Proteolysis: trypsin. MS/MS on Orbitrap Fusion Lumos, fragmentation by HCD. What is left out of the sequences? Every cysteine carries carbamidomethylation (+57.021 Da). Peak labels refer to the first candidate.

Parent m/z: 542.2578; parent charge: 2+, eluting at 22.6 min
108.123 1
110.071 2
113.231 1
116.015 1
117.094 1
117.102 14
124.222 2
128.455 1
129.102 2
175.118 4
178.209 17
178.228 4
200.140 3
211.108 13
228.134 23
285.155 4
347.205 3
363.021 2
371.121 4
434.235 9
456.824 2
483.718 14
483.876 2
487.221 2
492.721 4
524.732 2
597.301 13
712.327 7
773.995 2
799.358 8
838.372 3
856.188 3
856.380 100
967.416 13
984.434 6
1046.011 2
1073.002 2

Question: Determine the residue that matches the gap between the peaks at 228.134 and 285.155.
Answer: The step is 57.021; glycine (G) has residue mass 57.021 and matches it.

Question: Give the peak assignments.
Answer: y8 = 856.380, b2 = 228.134, y9-H2O^2 = 483.718, y9-NH3 = 967.416, y5 = 597.301, b2-NH3 = 211.108, y4 = 434.235, y7 = 799.358, y6 = 712.327, y9 = 984.434, b3 = 285.155, y9^2 = 492.721, y1 = 175.118, y8-H2O = 838.372, y3 = 347.205, a2 = 200.140, b5 = 487.221

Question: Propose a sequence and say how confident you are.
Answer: VQGSDYSATR
Estimated probability: 99%
Next best: none found

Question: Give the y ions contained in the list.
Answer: y1, y3, y4, y5, y6, y7, y8 and y9.

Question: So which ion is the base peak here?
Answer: The peak at m/z 856.380 is y8: the last 8 residues (GSDYSATR), charge 1+.

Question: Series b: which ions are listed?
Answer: b2, b3 and b5.